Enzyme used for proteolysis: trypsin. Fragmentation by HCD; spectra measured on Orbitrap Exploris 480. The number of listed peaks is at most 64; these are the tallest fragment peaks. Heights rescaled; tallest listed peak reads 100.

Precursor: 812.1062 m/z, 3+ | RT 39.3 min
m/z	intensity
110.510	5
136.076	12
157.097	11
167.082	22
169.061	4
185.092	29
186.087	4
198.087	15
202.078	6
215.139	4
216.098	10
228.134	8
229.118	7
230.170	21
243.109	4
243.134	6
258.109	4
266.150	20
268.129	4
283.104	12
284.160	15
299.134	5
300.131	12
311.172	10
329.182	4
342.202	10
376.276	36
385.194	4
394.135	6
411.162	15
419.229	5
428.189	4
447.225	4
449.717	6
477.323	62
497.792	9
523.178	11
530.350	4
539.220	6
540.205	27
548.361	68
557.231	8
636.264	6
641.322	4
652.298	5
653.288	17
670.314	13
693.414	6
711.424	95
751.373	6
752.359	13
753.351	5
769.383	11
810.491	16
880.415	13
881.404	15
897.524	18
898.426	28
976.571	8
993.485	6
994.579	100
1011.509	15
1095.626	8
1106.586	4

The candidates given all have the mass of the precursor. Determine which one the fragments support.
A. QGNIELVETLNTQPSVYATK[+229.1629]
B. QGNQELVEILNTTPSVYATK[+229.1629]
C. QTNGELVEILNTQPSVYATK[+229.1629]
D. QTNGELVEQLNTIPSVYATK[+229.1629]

The answer is B.

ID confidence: high
Ions assigned: y(7) (994.579), y(4) (711.424), y(3) (548.361), y(2) (477.323), y(1) (376.276), internal PS (185.092), b(8) (898.426), b(5)-NH3 (540.205), internal PS-H2O (167.082), intact tag (230.170), internal PSV-H2O (266.150), y(6) (897.524), b(6)-NH3 (653.288), y(5) (810.491), internal PSV (284.160), b(8)-NH3 (881.404), b(9) (1011.509), internal NT-H2O (198.087), b(4)-NH3 (411.162), b(6) (670.314), b(7)-NH3 (752.359), b(8)-H2O (880.415), imm. Y (136.076), b(3) (300.131), b(3)-NH3 (283.104), internal PS-CO (157.097), b(7) (769.383), internal NT (216.098), internal LNT-H2O (311.172), internal ELV (342.202), y(7)^2+ (497.792), b(5) (557.231), y(7)-H2O (976.571), y(8) (1095.626), internal LN (228.134), internal VE (229.118), y(4)-H2O (693.414), b(7)-H2O (751.373), b(5)-H2O (539.220), internal EL (243.134), internal EL-CO (215.139), internal QE (258.109), y(3)-H2O (530.350), b(2)-NH3 (169.061), internal PSVY (447.225), b(10)-H2O (1106.586), internal NQ (243.109), b(4) (428.189), b(2) (186.087), internal LNT (329.182)